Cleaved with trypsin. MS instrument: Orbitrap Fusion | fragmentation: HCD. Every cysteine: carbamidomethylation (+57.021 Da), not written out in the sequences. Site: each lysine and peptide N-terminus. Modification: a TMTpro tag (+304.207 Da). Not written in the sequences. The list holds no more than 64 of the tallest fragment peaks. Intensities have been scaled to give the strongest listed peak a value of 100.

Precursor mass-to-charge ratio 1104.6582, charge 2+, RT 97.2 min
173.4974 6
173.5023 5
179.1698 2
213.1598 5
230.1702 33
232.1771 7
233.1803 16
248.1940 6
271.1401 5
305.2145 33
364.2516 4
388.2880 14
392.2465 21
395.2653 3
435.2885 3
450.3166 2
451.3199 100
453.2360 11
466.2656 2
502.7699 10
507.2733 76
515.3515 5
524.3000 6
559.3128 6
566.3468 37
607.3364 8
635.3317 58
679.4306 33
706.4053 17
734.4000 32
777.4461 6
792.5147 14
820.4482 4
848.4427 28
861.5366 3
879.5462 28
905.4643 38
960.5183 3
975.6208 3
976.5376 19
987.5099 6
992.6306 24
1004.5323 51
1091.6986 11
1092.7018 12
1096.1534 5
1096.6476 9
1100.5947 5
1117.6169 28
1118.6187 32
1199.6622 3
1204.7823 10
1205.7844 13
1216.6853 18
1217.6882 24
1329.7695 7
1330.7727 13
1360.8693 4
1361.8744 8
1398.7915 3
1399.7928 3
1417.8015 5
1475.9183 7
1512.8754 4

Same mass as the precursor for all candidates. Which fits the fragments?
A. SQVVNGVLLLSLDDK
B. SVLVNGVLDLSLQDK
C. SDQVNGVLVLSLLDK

The answer is C, SDQVNGVLVLSLLDK. Matched b and y ions by option: 3 for A, 3 for B and 19 for C.

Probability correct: 99%
Identified fragments:
- y1, 451.3199
- b2, 507.2733
- b3, 635.3317
- b7, 1004.5323
- b6, 905.4643
- y2, 566.3468
- y3, 679.4306
- cleaved tag, 305.2145
- b4, 734.4000
- b8 isotope, 1118.6187
- b8, 1117.6169
- y5, 879.5462
- b5, 848.4427
- b9 isotope, 1217.6882
- y6, 992.6306
- b1, 392.2465
- a7, 976.5376
- b9, 1216.6853
- a4, 706.4053
- y4, 792.5147
- y8 isotope, 1205.7844
- y7 isotope, 1092.7018
- y7, 1091.6986
- y8, 1204.7823
- precursor-NH3++ isotope, 1096.6476
- a3, 607.3364
- b10, 1329.7695
- b7-NH3, 987.5099
- internal VL, 213.1598
- b8-NH3, 1100.5947
- precursor-NH3++, 1096.1534
- internal VNG, 271.1401
- a1, 364.2516
- y10, 1360.8693
- a5, 820.4482
- b9-NH3, 1199.6622
- y5-H2O, 861.5366
- b11-H2O isotope, 1399.7928
- b11-H2O, 1398.7915